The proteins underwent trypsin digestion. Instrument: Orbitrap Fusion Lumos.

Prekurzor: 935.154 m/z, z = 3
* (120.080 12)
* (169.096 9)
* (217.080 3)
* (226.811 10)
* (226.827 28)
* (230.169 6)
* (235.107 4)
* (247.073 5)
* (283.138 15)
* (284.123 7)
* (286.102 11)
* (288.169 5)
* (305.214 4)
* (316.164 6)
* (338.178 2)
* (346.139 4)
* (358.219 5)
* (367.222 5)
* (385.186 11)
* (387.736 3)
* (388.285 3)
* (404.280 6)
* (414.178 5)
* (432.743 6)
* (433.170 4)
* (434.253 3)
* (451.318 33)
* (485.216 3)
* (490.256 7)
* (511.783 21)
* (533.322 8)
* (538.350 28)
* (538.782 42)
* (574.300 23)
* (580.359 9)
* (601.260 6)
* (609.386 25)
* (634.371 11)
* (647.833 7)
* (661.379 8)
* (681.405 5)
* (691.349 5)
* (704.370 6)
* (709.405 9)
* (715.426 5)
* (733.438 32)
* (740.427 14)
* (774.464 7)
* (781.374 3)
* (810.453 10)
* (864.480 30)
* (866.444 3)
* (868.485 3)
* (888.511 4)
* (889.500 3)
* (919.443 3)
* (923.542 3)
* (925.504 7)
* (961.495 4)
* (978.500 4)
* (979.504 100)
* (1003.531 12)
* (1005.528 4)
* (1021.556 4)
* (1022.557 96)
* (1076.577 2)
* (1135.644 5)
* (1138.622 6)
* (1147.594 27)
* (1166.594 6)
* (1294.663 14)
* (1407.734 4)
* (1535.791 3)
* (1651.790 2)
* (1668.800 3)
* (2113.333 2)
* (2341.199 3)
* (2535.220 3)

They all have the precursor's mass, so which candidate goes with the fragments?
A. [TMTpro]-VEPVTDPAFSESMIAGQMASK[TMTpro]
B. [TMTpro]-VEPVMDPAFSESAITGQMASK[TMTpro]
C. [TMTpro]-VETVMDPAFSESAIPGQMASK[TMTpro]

C = [TMTpro]-VETVMDPAFSESAIPGQMASK[TMTpro]. The matched b and y ions number 8 for A, 9 for B and 18 for C.

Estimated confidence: 0.99
Ion assignments: 120.080 = imm. F; 169.096 = int PA; 217.080 = int SE; 235.107 = int FS; 247.073 = int MD; 283.138 = int PGQ; 284.123 = int DPA; 305.214 = intact tag; 316.164 = int PAF; 346.139 = int VMD; 404.280 = b1; 414.178 = int PGQM; 451.318 = y1; 485.216 = int PGQMA; 511.783 = y7(2+); 533.322 = b2; 538.350 = y2; 609.386 = y3; 634.371 = b3; 715.426 = b4-18; 733.438 = b4; 740.427 = y4; 864.480 = b5; 868.485 = y5; 925.504 = y6; 961.495 = b6-18; 979.504 = b6; 1005.528 = y7-17; 1022.557 = y7; 1135.644 = y8; 1147.594 = b8; 1294.663 = b9; 1668.800 = b13